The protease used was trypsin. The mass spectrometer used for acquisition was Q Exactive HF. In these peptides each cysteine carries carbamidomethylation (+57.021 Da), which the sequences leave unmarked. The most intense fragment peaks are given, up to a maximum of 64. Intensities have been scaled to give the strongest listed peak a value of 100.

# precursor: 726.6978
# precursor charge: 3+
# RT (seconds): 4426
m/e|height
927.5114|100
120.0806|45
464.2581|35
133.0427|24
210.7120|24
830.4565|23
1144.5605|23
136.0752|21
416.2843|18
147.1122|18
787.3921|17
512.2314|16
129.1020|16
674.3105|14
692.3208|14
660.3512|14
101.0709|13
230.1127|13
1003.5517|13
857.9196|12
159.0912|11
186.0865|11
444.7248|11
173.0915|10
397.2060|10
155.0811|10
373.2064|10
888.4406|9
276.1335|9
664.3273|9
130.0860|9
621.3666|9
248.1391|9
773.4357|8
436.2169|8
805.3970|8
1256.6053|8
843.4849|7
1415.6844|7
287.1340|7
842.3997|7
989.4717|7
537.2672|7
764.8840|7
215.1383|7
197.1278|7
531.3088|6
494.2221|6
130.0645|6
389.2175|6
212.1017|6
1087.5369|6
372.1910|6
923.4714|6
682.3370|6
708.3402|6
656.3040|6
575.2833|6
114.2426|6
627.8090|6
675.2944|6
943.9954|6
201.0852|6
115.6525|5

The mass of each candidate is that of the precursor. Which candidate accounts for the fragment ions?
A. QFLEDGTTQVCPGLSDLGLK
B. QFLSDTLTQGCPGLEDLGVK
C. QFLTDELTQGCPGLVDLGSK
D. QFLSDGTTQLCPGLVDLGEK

B, i.e. QFLSDTLTQGCPGLEDLGVK. b and y ions matched: 3 for A, 14 for B, 4 for C and 9 for D.

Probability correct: 99%
Fragment assignments: 101.0709: a1, 120.0806: immonium F, 129.1020: y1-H2O, 130.0860: y1-NH3, 133.0427: immonium C(cam), 147.1122: y1, 155.0811: internal PG, 186.0865: internal QG, 197.1278: internal TL-H2O, 212.1017: internal TQ-H2O, 215.1383: internal TL, 230.1127: internal TQ, 248.1391: a2, 276.1335: b2, 287.1340: internal TQG, 372.1910: b3-NH3, 389.2175: b3, 397.2060: internal PGLE, 416.2843: y4, 464.2581: y9^2+, 512.2314: internal PGLED, 531.3088: y5, 627.8090: y12-H2O^2+, 660.3512: y6, 664.3273: a6, 674.3105: b6-H2O, 675.2944: b6-NH3, 692.3208: b6, 773.4357: y7, 787.3921: b7-H2O, 805.3970: b7, 830.4565: y8, 888.4406: b8-H2O, 927.5114: y9, 1087.5369: y10, 1144.5605: y11